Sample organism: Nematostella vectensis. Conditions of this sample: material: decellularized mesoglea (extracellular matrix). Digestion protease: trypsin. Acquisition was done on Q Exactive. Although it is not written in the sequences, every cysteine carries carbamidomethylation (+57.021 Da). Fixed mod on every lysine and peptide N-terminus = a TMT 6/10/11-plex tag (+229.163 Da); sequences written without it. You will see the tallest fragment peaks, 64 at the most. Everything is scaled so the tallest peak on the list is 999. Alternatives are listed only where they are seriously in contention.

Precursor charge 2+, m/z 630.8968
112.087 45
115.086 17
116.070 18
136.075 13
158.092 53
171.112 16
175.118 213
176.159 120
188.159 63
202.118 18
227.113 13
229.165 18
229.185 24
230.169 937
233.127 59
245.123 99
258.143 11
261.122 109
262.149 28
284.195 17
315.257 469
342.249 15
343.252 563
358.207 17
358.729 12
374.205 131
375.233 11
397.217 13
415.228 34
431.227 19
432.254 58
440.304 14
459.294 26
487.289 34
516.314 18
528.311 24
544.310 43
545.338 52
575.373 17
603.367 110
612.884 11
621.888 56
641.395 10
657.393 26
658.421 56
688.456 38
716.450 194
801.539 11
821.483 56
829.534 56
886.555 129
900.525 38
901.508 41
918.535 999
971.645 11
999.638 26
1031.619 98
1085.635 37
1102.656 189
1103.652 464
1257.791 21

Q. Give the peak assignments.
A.
- 175.118: y1+ +R
- 262.149: y2+ +S
- 375.233: y3+ +L
- 432.254: y4+ +G
- 545.338: y5+ +I
- 658.421: y6+ +L
- 821.483: y7+ +Y
- 918.535: y8+ +P
- 343.252: b1+ +L
- 440.304: b2+ +P
- 603.367: b3+ +Y
- 716.450: b4+ +L
- 829.534: b5+ +I
- 886.555: b6+ +G
- 999.638: b7+ +L
- 158.092: y1-NH3+
- 245.123: y2-NH3+
- 358.207: y3-NH3+
- 415.228: y4-NH3+
- 528.311: y5-NH3+
- 641.395: y6-NH3+
- 900.525: y8-H2O+
- 901.508: y8-NH3+
- 315.257: a1+
- 575.373: a3+
- 688.456: a4+
- 801.539: a5+
- 971.645: a7+
- 621.888: p-H2O++
- 171.112: int IG
- 233.127: int PY-CO
- 258.143: int GLS
- 261.122: int PY
- 284.195: int LIG
- 374.205: int PYL
- 487.289: int PYLI
- 544.310: int PYLIG
- 657.393: int PYLIGL
- 112.087: imm(R-NH3)
- 136.075: imm(Y)
- 230.169: tag ion

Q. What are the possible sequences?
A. LPYLIGLSR
Posterior probability: 99%

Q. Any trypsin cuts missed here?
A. It has none.

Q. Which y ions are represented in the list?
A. y1, y2, y3, y4, y5, y6, y7 and y8.

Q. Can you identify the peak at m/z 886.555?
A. Ion b6+ is the peak at m/z 886.555: the first 6 residues (LPYLIG), charge 1+.